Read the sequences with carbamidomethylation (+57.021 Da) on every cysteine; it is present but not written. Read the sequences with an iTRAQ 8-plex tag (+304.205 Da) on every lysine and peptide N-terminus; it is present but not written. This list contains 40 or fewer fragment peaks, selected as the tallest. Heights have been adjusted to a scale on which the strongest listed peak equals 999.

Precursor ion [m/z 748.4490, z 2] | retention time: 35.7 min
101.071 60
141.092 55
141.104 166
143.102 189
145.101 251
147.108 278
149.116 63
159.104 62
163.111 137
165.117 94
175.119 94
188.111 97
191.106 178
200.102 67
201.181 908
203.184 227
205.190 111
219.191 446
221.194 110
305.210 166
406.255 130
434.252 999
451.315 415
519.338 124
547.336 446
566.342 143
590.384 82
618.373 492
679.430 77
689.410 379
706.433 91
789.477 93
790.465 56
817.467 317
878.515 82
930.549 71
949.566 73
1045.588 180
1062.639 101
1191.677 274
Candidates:
1. ELAAQLDK [99%]
Monoisotopic mass: 1494.8867 Da | Cleavages seen: 7 of 7 | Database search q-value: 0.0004 | Source protein: GB1/RHD3-type G domain-containing protein (LOC102170144, A0A452FG86) | Measured neutral mass: 1494.883 Da
Fragment assignments:
101.071 60 imm(Q)
141.092 55 unassigned
141.104 166 unassigned
143.102 189 unassigned
145.101 251 unassigned
147.108 278 unassigned
149.116 63 unassigned
159.104 62 unassigned
163.111 137 unassigned
165.117 94 unassigned
175.119 94 unassigned
188.111 97 unassigned
191.106 178 unassigned
200.102 67 int. AQ
201.181 908 unassigned
203.184 227 unassigned
205.190 111 unassigned
219.191 446 unassigned
221.194 110 unassigned
305.210 166 intact tag
406.255 130 a1
434.252 999 b1
451.315 415 y1
519.338 124 a2
547.336 446 b2
566.342 143 y2
590.384 82 a3
618.373 492 b3
679.430 77 y3
689.410 379 b4
706.433 91 unassigned
789.477 93 y4-H2O
790.465 56 unassigned
817.467 317 b5
878.515 82 y5
930.549 71 b6
949.566 73 unassigned
1045.588 180 unassigned
1062.639 101 y7
1191.677 274 unassigned

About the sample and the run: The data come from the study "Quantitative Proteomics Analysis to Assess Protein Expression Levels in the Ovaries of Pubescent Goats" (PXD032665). The sample under study is from Capra hircus. Recorded for this sample: strain: Anhui white goat; material: ovary; itraq mix: prepubertal and pubertal ovaries. Digestion protease: trypsin. Instrument: Q Exactive HF.